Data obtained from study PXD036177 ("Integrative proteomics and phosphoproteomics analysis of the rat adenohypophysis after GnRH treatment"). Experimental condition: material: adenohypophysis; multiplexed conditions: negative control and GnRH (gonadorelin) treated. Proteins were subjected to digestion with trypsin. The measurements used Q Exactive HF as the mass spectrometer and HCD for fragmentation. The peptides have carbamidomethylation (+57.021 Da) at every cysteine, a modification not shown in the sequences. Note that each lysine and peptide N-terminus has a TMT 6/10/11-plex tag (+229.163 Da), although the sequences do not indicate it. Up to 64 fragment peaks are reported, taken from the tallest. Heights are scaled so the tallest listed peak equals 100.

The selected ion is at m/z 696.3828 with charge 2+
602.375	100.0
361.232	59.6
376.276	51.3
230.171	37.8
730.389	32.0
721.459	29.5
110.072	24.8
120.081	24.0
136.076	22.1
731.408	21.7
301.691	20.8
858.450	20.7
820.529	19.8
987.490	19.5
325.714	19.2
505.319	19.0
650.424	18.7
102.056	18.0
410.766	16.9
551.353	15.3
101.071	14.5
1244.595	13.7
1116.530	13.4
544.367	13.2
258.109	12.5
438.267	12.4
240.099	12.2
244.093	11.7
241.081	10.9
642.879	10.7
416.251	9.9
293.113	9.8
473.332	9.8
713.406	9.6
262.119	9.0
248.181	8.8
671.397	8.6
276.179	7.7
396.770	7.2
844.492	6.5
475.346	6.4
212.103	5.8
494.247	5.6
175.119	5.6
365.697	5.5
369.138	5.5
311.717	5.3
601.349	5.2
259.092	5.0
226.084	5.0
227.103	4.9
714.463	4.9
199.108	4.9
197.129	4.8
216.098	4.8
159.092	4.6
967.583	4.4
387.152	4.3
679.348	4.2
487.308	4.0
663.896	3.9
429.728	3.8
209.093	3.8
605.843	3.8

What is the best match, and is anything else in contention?
AHLVAVFNEY (near certain, 99%)

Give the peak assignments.
102.056 [imm(E)] | 110.072 [imm(H)] | 120.081 [imm(F)] | 136.076 [imm(Y)] | 230.171 [whole tag] | 293.113 [y2-H2O] | 361.232 [b5²⁺] | 410.766 [b6²⁺] | 438.267 [b2] | 551.353 [b3] | 605.843 [b9²⁺] | 650.424 [b4] | 721.459 [b5] | 820.529 [b6] | 967.583 [b7]

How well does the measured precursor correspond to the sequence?
Error in ppm: +4.5 (calculated m/z 696.3797).

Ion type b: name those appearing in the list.
b2, b3, b4, b5, b6, b7 and b9.

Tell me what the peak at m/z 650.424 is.
The signal at m/z 650.424 corresponds to b4, namely the first 4 residues (AHLV), charge 1+.